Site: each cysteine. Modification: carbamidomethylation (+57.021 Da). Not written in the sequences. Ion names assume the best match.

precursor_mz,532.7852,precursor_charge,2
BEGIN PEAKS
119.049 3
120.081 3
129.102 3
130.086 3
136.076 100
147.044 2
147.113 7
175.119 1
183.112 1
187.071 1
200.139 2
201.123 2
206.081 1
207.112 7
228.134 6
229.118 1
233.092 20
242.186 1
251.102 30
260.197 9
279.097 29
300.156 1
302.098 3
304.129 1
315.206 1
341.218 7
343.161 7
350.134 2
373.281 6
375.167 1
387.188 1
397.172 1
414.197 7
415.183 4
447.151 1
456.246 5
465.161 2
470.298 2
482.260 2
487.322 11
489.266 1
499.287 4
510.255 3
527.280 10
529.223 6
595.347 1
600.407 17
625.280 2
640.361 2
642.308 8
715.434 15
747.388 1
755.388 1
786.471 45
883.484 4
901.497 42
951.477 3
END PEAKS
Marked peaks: 147.11 = y1 +K; 260.20 = y2 +L; 373.28 = y3 +L; 487.32 = y4 +N; 600.41 = y5 +I; 715.43 = y6 +D; 786.47 = y7 +A; 901.50 = y8 +D; 279.10 = b2 +YD; 350.13 = b3 +A; 465.16 = b4 +D; 129.10 = y1-H2O; 130.09 = y1-NH3; 242.19 = y2-H2O; 470.30 = y4-NH3; 883.48 = y8-H2O; 447.15 = b4-H2O; 251.10 = a2; 187.07 = internal-DA; 200.14 = internal-IN-CO; 201.12 = internal-DI-CO; 228.13 = internal-IN; 229.12 = internal-DI; 300.16 = internal-ADI; 302.10 = internal-DAD; 341.22 = internal-INL; 343.16 = internal-DIN; 414.20 = internal-ADIN; 415.18 = internal-DADI; 456.25 = internal-DINL; 136.08 = immonium Y
Candidates, best first:
1. YDADINLLK - 99%
PTMs: none
Theoretical neutral mass: 1063.5550 Da
Error: +0.8 ppm
Backbone bonds with an ion: 8 of 8

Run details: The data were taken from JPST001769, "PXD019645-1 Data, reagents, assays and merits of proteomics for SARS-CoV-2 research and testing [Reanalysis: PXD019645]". The digesting enzyme was trypsin. MS instrument: Orbitrap Fusion Lumos.